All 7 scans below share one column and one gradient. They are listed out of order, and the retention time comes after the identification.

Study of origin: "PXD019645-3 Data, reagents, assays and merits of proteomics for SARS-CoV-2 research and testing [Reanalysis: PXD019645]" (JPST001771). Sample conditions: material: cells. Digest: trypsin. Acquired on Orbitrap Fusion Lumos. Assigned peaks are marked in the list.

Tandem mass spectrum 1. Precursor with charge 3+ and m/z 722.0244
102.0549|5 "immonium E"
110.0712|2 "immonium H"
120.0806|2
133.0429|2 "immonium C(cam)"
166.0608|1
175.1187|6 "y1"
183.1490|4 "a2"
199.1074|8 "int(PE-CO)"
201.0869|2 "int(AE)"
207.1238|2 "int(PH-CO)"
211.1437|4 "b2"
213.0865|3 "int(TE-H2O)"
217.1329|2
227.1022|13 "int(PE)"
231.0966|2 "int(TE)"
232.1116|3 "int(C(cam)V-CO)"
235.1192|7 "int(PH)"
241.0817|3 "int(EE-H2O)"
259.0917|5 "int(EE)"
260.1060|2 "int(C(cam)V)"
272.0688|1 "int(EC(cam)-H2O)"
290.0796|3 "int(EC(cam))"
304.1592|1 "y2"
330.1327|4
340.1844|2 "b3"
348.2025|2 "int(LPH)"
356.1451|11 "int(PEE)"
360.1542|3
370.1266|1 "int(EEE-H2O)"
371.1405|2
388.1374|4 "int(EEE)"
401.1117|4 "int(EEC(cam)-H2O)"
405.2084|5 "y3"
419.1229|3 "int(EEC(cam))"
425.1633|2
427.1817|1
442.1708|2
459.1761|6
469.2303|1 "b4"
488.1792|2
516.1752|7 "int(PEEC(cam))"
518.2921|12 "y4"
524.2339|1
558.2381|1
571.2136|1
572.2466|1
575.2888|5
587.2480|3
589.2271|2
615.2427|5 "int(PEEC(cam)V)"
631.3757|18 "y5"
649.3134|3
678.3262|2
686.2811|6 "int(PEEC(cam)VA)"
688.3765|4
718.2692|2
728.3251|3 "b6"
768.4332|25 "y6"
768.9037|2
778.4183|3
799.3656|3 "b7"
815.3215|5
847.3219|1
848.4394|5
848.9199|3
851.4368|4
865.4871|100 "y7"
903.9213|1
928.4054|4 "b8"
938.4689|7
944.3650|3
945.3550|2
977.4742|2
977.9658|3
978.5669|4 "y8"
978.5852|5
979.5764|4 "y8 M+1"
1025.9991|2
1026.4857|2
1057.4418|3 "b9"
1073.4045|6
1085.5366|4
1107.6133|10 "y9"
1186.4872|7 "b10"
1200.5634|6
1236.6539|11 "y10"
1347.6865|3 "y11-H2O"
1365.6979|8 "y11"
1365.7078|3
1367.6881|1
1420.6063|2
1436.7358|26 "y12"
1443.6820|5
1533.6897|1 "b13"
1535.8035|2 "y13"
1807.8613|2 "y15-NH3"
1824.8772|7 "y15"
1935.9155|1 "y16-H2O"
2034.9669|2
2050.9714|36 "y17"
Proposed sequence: IPEEC(cam)VAEEELPHLLTER
Probability correct: 0.99
Runners-up: none
Further peaks fit a co-eluting peptide: FPDFSYITQNGR/2 at m/z 722.85, with 360.1542 (b3), 575.2888 (y5), 688.3765 (y6), 851.4368 (y7), 938.4689 (y8), 1085.5366 (y9), 1200.5634 (y10)
Eluted at 12.6 min

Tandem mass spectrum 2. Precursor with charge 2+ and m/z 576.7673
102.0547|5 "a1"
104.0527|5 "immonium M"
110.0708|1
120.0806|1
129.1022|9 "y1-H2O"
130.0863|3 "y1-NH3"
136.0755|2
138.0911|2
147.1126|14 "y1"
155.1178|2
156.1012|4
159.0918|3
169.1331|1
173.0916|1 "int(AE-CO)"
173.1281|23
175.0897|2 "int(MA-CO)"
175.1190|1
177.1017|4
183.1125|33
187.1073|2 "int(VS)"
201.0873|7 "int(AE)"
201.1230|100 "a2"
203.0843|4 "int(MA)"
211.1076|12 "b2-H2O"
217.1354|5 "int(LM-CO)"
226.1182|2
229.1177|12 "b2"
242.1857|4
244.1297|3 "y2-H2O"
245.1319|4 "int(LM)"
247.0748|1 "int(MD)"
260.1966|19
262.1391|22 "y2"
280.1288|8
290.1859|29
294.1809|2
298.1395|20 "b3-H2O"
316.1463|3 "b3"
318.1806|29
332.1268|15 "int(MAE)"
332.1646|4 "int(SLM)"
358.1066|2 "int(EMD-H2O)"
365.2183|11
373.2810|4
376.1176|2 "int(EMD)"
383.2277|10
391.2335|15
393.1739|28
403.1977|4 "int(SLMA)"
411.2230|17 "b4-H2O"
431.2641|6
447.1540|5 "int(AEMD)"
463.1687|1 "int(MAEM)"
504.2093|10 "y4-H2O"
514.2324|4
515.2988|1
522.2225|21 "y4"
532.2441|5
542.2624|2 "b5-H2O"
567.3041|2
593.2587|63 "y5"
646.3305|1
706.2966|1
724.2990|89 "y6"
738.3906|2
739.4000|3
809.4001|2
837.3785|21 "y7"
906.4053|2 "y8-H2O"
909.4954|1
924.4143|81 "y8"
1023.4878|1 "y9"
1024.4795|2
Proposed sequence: EVSLMAEMDK
Probability correct: 0.99
Runners-up: none
Eluted at 10.0 min

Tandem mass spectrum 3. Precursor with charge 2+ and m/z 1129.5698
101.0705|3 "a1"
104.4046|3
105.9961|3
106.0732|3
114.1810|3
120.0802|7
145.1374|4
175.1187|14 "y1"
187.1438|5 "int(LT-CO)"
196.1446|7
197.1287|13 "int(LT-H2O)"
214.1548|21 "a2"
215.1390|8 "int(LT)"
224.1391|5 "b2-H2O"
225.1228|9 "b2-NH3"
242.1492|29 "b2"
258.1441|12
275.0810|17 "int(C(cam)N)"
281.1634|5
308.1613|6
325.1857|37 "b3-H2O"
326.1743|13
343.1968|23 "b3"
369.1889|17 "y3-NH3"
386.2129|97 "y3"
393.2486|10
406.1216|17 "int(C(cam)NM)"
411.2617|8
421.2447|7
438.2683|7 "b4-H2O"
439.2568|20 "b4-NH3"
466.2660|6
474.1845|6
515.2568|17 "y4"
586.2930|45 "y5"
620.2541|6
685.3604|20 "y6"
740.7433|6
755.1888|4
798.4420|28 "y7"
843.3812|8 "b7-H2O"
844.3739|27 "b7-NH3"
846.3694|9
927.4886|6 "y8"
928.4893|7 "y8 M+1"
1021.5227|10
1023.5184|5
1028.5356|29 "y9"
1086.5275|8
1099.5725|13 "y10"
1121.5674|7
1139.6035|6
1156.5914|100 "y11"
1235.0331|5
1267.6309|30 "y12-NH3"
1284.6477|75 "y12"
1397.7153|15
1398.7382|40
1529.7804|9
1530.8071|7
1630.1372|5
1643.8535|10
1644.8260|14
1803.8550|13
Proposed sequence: QLTIC(cam)NMLQGATELVAEPNR
Probability correct: 0.99
Runners-up: none
Eluted at 16.2 min

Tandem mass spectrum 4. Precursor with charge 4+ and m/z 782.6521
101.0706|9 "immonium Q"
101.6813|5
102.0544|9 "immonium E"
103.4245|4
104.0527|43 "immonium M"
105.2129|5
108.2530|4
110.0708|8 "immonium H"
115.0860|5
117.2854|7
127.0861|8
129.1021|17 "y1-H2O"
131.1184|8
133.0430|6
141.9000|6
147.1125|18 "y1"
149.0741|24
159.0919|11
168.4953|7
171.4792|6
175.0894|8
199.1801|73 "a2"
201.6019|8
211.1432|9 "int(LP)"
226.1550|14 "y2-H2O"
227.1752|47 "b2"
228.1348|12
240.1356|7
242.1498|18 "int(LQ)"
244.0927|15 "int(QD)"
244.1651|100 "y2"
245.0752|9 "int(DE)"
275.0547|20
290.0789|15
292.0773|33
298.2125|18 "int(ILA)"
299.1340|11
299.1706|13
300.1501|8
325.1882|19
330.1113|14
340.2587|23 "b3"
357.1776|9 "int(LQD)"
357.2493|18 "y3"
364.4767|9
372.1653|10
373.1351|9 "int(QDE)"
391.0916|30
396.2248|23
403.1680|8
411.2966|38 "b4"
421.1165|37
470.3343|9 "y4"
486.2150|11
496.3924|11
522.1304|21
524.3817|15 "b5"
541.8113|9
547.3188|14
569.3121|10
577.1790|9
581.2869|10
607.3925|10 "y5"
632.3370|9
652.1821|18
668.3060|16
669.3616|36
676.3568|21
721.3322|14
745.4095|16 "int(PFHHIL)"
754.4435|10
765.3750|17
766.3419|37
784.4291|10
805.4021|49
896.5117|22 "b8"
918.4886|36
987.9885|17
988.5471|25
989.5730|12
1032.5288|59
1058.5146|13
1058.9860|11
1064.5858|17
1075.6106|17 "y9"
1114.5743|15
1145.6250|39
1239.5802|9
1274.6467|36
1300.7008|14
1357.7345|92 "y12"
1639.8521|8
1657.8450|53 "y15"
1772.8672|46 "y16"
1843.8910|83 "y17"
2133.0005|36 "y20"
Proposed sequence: LILALQDEVSAMADGNEGPQSPFHHILPK
Probability correct: 0.99
Runners-up: none
Eluted at 14.0 min

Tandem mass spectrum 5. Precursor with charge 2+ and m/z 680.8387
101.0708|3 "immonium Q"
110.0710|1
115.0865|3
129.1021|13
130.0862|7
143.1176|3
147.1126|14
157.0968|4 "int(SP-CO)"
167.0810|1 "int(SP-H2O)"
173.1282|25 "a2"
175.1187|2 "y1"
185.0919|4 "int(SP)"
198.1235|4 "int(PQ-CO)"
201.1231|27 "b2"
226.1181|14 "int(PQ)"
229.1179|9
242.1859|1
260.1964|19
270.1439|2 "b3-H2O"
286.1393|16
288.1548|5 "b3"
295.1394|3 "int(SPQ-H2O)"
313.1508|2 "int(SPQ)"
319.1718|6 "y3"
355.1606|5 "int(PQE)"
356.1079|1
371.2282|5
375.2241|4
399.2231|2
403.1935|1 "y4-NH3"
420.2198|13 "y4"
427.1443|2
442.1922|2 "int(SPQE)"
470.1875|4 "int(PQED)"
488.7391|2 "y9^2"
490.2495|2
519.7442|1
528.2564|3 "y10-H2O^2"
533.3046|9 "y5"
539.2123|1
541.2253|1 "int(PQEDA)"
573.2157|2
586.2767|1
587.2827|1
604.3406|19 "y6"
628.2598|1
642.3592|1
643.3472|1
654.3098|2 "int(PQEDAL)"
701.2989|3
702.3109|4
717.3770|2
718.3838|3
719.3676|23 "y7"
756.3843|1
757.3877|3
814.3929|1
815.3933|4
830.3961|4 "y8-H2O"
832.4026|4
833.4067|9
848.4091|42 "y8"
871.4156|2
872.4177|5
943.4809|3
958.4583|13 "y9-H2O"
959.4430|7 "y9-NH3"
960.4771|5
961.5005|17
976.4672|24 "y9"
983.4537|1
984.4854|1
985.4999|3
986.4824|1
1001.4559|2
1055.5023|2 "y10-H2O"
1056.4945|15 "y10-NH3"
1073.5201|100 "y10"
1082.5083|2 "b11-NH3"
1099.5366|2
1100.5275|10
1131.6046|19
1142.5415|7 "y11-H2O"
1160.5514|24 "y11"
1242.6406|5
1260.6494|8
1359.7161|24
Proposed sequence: SLSPQEDALTGSR
Probability correct: 0.99
Runners-up: none
Further peaks fit a co-eluting peptide: VEGIKDNLDDIK/2 at m/z 679.86, with 147.1126 (y1), 229.1179 (b2), 260.1964 (y2), 286.1393 (b3), 375.2241 (y3), 399.2231 (b4), 490.2495 (y4), 717.3770 (y6), 756.3843 (b7), 832.4026 (y7)
Eluted at 7.3 min

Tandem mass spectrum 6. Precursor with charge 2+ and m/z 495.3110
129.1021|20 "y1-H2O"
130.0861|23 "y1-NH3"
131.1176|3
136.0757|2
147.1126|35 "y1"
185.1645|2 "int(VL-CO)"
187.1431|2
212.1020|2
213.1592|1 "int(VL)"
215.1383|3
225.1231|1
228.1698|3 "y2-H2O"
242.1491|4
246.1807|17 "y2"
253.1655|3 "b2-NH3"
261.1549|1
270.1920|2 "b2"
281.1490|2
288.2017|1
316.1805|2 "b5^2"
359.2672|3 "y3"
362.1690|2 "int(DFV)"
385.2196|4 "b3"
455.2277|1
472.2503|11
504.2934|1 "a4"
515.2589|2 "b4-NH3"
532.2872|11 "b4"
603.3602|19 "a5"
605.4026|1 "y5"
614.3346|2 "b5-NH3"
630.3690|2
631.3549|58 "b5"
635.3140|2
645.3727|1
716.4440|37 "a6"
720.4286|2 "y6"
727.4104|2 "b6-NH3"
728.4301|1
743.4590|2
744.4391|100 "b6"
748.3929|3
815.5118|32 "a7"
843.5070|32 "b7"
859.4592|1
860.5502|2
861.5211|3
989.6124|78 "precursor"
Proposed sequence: LRDFVLVK
Probability correct: 0.99
Runners-up: none
Eluted at 8.0 min

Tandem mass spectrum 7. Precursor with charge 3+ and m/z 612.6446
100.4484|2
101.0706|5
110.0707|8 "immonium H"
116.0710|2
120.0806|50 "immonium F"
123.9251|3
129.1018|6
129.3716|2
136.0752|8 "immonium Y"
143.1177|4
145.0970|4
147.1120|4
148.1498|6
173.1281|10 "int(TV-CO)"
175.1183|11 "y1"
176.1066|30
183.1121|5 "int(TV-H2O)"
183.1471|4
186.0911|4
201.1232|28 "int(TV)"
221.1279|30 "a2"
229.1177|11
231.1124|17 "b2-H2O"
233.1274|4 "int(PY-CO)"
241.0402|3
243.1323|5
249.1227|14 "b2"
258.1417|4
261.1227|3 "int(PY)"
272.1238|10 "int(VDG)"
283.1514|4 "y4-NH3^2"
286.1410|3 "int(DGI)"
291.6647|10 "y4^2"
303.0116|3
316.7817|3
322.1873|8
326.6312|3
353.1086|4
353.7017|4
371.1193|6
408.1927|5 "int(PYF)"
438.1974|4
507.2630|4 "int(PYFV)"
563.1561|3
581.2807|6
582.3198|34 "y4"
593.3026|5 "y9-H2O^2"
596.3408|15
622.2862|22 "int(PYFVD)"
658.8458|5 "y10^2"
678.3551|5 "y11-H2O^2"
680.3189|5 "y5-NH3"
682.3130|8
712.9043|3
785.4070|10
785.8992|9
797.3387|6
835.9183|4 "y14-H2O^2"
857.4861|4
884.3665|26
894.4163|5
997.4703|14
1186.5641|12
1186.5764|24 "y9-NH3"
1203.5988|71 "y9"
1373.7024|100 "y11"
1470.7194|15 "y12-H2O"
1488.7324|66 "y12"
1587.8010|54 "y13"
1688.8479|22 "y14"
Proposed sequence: FTVDGIPYFVDHNRR
Probability correct: 0.99
Runners-up: none
Eluted at 10.6 min